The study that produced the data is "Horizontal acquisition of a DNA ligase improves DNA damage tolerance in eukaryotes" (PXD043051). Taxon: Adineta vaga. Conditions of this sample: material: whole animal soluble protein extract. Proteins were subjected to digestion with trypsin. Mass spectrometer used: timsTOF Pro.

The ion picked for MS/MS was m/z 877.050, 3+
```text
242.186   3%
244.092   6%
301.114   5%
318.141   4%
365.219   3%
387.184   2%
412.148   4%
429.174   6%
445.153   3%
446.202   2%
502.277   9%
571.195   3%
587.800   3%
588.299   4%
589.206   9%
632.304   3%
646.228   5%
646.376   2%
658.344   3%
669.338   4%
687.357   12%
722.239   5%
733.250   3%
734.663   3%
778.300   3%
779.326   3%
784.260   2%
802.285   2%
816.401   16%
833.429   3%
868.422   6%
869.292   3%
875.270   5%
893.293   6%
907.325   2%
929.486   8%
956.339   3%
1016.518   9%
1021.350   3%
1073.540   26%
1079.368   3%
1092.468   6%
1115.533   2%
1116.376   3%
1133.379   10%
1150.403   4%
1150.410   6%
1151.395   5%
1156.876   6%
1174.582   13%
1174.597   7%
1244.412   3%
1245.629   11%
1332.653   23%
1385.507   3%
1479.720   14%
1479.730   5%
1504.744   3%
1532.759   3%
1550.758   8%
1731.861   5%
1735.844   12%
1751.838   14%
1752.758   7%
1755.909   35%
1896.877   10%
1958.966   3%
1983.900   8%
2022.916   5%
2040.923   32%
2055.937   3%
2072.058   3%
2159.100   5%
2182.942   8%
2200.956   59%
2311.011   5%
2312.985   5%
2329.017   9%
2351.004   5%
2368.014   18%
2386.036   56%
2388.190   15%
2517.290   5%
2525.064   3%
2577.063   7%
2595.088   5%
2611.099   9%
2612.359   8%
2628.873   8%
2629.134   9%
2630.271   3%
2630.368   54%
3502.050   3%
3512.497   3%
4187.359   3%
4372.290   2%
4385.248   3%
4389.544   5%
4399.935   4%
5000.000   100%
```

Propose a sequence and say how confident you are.
DQGQC[Carbamidomethyl]GSC[Carbamidomethyl]WAFSATGSLEGQHFAK
Estimated probability: 0.99

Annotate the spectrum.
365.219 (y3) | 502.277 (y4) | 687.357 (y6) | 816.401 (y7) | 929.486 (y8) | 1016.518 (y9) | 1073.540 (y10) | 1174.582 (y11) | 587.800 (y11++) | 1245.629 (y12) | 1332.653 (y13) | 1479.720 (y14) | 1550.758 (y15) | 1896.877 (y17) | 1983.900 (y18) | 2040.923 (y19) | 2200.956 (y20) | 2329.017 (y21) | 2386.036 (y22) | 244.092 (b2) | 301.114 (b3) | 429.174 (b4) | 589.206 (b5) | 646.228 (b6) | 733.250 (b7) | 893.293 (b8) | 1079.368 (b9) | 1150.403 (b10) | 1532.759 (y15-H2O) | 2022.916 (y19-H2O) | 2182.942 (y20-H2O) | 1092.468 (y20-NH3++) | 2311.011 (y21-H2O) | 2368.014 (y22-H2O) | 412.148 (b4-NH3) | 571.195 (b5-H2O) | 875.270 (b8-H2O) | 1133.379 (b10-NH3) | 2629.134 (precursor)

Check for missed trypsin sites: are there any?
None present.

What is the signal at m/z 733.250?
Ion b7 is the peak at m/z 733.250: the first 7 residues (DQGQCGS), charge 1+.